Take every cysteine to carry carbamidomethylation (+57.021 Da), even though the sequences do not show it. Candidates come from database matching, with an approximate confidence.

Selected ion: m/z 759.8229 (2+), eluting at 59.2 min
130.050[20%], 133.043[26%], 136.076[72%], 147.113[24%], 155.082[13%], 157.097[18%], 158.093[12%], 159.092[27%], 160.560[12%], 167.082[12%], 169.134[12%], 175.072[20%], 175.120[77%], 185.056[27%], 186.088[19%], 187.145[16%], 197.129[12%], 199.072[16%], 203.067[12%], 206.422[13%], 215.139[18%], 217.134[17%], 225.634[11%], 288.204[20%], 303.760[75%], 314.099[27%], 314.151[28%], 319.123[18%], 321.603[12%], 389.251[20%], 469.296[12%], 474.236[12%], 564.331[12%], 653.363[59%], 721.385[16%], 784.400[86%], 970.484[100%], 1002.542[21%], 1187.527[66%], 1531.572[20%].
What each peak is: {"133.043": "Imm-C(cam)", "136.076": "Imm-Y", "158.093": "y1-NH3", "159.092": "Imm-W", "175.072": "a2", "175.120": "y1", "185.056": "b2-H2O", "187.145": "internal-TL-CO", "197.129": "internal-TL-H2O", "203.067": "b2", "215.139": "internal-TL", "288.204": "y2", "314.099": "b3-H2O", "389.251": "y3", "653.363": "y5", "784.400": "y6", "970.484": "y7", "1187.527": "y9"}
Potential peptides:
1) DSEGCWMTYTLR - 99%
Mass error: +2.2 ppm
Explained intensity: 63%
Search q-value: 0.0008
Protein match: Integrin beta (ITGB2, A0A5F5PT22)
Protein positions: 768-779
Residues whose order the peaks leave open: D1-S2, G4-C5, T8-Y9

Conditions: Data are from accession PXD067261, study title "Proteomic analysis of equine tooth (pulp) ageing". Sample: Equus caballus. Conditions of this sample: material: dental pulp of cheek tooth; extract: guanidine hydrochloride extract. Protein digestion was performed with trypsin. The data come from Q Exactive HF.